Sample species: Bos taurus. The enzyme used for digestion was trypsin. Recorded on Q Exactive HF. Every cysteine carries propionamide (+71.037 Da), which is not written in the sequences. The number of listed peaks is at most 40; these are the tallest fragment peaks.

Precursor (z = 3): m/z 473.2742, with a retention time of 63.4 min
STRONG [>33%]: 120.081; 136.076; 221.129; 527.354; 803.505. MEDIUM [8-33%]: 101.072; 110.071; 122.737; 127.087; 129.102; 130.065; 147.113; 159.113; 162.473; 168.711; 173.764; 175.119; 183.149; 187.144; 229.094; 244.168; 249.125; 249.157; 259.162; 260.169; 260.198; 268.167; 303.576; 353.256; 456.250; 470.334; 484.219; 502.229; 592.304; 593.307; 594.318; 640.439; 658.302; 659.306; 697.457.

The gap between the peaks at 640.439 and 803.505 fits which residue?
A difference of 163.066 is observed; it matches tyrosine (Y), residue mass 163.063.

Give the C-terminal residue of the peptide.
Lysine [K].

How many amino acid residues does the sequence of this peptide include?
Peptide length = 13 residues.

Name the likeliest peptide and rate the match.
SVNNSLYLGPILK (99%)

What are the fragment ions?
y1-H2O 129.102; imm. Y 136.076; y1 147.113; a2 159.113; y3²⁺ 187.144; internal NN 229.094; y2 260.198; internal LGP 268.167; y4 470.334; b5-H2O 484.219; b5 502.229; y5 527.354; y6 640.439; y7 803.505